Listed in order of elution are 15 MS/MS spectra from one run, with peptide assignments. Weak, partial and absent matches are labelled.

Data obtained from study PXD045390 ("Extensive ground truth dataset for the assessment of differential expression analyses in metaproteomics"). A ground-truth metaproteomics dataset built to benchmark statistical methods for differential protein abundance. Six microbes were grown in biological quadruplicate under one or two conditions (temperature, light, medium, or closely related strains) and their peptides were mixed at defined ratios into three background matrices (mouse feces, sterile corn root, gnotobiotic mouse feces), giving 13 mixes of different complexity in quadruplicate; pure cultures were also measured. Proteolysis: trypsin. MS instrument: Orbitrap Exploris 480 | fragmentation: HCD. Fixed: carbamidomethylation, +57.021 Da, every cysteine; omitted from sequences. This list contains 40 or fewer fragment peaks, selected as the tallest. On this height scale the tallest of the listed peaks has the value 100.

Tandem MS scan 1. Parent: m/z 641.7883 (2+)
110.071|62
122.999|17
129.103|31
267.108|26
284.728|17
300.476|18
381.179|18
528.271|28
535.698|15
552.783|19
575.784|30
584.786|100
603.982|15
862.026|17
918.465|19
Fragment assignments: no ion series assigned
Interpretation: unidentified

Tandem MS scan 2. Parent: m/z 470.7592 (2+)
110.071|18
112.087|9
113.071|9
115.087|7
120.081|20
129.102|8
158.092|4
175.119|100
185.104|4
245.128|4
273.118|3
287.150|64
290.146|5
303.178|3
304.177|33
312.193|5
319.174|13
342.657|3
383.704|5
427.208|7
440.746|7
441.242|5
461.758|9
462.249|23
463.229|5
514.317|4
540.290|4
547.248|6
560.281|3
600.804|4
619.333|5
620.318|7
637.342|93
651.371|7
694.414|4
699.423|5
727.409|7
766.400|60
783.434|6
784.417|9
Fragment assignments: 110.071 = immonium H, 112.087 = immonium R-17, 120.081 = immonium F, 158.092 = y1-17, 175.119 = y1, 273.118 = y2-17, 290.146 = y2, 304.177 = int(RF), 383.704 = b6^2, 427.208 = y3, 461.758 = precursor-18^2, 462.249 = precursor-17^2, 514.317 = b4, 540.290 = y4, 651.371 = b5, 766.400 = b6
Interpretation: PRFIHDR
Certainty: possible
Alternative assignments: none close

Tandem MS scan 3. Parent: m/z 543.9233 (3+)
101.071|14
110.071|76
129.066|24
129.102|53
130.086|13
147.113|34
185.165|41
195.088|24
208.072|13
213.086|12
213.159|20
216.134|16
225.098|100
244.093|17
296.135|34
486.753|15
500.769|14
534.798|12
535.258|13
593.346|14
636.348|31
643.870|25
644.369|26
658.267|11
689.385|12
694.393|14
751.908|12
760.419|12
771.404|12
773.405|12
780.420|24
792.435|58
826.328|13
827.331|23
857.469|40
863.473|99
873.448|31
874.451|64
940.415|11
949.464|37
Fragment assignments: no ion series assigned
Interpretation: unknown

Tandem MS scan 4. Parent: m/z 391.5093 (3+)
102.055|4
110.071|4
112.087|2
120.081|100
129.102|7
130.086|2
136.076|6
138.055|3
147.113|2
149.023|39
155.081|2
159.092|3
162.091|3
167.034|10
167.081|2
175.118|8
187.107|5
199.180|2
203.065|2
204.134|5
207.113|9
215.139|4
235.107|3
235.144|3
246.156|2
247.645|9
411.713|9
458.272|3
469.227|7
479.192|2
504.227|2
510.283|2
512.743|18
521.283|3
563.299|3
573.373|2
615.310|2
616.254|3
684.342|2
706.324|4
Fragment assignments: 102.055 = immonium E, 110.071 = immonium H, 129.102 = y1-18, 130.086 = y1-17, 147.113 = y1, 159.092 = immonium W, 187.107 = y2-17, 204.134 = y2, 215.139 = a2, 479.192 = y4, 616.254 = y5
Interpretation: IEAGWHCDGK
Certainty: likely
Alternative assignments: none close

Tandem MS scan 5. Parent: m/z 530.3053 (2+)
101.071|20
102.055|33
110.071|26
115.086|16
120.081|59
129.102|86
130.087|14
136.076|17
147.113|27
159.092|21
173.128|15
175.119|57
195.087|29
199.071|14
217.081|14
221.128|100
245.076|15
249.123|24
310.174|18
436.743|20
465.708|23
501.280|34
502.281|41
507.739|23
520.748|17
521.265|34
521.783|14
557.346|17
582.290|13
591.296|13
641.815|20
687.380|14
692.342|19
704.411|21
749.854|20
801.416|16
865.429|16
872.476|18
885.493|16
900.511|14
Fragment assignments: 115.086 = a2, 120.081 = immonium F, 175.119 = y1, 557.346 = y5, 687.380 = y6-17, 704.411 = y6, 885.493 = b9, 900.511 = y8-17
Interpretation: AAGRFPLTAR
Certainty: likely
Alternative assignments: none close

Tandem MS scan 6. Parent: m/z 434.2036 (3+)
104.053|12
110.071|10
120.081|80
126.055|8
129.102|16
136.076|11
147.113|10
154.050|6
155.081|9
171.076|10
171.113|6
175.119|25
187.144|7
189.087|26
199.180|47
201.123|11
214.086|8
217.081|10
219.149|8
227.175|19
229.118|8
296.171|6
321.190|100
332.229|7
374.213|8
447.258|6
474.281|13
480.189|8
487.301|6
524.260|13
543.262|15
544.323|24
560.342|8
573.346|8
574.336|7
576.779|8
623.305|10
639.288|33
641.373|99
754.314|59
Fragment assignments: no ion series assigned
Interpretation: no reliable match

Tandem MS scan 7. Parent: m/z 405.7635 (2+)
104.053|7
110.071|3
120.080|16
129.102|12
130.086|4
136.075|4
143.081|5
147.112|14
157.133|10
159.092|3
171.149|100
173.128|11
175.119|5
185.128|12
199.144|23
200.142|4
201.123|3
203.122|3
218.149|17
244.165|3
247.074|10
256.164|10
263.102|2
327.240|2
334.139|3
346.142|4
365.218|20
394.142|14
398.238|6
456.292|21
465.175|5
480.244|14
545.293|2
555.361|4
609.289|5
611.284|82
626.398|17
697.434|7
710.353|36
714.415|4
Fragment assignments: 157.133 = a2, 175.119 = y1, 185.128 = b2, 256.164 = b3, 456.292 = y4, 555.361 = y5, 626.398 = y6, 697.434 = y7
Interpretation: LAAVPLAR
Certainty: probable
Alternative assignments: none close
Formula: C37H67N11O9
Likely also present: VVMDFAK, charge 2, m/z 405.21; its peaks: 147.112 = y1, 199.144 = b2, 218.149 = y2, 365.218 = y3, 480.244 = y4, 611.284 = y5, 710.353 = y6

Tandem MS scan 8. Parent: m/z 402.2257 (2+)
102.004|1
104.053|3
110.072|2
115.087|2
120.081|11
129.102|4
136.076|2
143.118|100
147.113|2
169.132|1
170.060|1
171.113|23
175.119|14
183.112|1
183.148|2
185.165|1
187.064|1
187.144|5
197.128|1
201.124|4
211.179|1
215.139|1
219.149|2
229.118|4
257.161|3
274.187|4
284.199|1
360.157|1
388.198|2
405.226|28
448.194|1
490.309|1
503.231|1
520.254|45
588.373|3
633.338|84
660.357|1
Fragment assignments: 104.053 = immonium M, 143.118 = a2, 171.113 = b2, 175.119 = y1, 201.124 = int(LD-28), 229.118 = int(LD), 257.161 = y2-17, 274.187 = y2, 284.199 = b3, 360.157 = int(LDM), 388.198 = y3-17, 405.226 = y3, 503.231 = y4-17, 520.254 = y4, 633.338 = y5
Interpretation: GILDMVR
Certainty: likely
Alternative assignments: none close

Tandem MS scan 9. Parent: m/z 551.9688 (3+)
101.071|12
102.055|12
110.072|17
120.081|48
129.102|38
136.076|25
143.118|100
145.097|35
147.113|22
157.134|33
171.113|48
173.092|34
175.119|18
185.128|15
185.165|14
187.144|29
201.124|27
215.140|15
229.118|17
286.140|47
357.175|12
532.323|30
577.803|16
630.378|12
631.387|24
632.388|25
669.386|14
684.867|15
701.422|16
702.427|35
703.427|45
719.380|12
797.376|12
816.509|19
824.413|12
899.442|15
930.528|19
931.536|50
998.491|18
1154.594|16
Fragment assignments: 110.072 = immonium H, 120.081 = immonium F, 145.097 = a2, 173.092 = b2, 175.119 = y1, 532.323 = y4, 577.803 = y10^2, 669.386 = y5, 684.867 = y12^2, 899.442 = y7, 998.491 = y8, 1154.594 = y10
Interpretation: TAITIGVVDDHPLFR
Certainty: confident
Alternative assignments: none close
Formula: C75H120N20O22

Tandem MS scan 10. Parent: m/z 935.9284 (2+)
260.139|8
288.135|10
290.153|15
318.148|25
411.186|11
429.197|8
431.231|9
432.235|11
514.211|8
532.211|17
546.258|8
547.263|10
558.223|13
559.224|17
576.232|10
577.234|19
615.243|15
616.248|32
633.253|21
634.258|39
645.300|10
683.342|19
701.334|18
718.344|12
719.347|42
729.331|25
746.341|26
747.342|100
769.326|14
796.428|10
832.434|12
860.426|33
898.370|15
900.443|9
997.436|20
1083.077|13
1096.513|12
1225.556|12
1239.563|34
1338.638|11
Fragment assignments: no ion series assigned
Interpretation: no reliable match

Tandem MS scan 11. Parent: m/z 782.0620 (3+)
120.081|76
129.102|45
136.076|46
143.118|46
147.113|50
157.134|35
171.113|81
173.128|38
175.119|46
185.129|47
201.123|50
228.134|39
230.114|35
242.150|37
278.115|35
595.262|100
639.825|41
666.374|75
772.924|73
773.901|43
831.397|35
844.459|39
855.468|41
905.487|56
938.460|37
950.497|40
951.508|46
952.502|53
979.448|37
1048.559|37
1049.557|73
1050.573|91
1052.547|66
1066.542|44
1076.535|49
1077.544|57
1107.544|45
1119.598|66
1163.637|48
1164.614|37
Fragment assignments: 136.076 = immonium Y, 143.118 = a2, 171.113 = b2, 175.119 = y1, 242.150 = b3, 595.262 = y4, 773.901 = y13^2, 831.397 = y6, 938.460 = y16^2, 1076.535 = b20-18^2, 1107.544 = y8
Interpretation: GLANIEEAGPVSVYLHVPYCR
Certainty: probable
Alternative assignments: none close
Formula: C105H162N28O31S

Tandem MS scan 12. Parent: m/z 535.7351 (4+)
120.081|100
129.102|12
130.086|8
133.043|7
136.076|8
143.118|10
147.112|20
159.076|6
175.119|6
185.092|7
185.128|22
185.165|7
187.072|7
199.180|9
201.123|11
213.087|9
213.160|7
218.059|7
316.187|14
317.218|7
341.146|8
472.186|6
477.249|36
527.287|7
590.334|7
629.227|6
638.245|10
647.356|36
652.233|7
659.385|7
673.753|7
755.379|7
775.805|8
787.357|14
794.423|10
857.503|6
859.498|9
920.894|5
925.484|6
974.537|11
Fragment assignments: no ion series assigned
Interpretation: not identified

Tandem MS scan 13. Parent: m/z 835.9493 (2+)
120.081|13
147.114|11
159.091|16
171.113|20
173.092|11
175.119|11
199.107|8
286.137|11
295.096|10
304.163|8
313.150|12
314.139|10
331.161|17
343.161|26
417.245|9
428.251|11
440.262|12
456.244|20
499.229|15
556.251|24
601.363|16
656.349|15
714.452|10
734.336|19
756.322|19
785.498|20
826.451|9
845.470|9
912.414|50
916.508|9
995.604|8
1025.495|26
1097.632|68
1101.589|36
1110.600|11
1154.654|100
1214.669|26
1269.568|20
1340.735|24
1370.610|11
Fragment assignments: no ion series assigned
Interpretation: none found
Part of the spectrum fits: FGPTDEIGVFEMSDK, charge 2, m/z 836.38; its peaks: 147.114 = y1, 756.322 = y6, 912.414 = y8, 1025.495 = y9, 1269.568 = y11, 1370.610 = y12

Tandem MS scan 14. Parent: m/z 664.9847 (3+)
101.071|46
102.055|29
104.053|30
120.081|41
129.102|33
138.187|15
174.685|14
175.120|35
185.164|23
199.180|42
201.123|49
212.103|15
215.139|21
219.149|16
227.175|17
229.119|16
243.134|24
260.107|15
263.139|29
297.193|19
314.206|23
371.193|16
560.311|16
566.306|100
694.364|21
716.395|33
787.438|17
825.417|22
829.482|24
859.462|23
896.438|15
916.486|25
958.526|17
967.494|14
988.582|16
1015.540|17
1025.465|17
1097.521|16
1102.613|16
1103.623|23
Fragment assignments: no ion series assigned
Interpretation: not identified

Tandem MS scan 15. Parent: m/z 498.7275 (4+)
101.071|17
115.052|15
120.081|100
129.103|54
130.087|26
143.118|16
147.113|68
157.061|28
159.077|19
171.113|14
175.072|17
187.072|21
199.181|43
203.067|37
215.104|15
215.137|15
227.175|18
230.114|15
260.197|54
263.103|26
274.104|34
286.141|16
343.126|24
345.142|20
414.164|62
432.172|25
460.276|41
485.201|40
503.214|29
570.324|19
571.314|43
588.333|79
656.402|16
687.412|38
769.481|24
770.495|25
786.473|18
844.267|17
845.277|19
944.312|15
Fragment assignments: no ion series assigned
Interpretation: unknown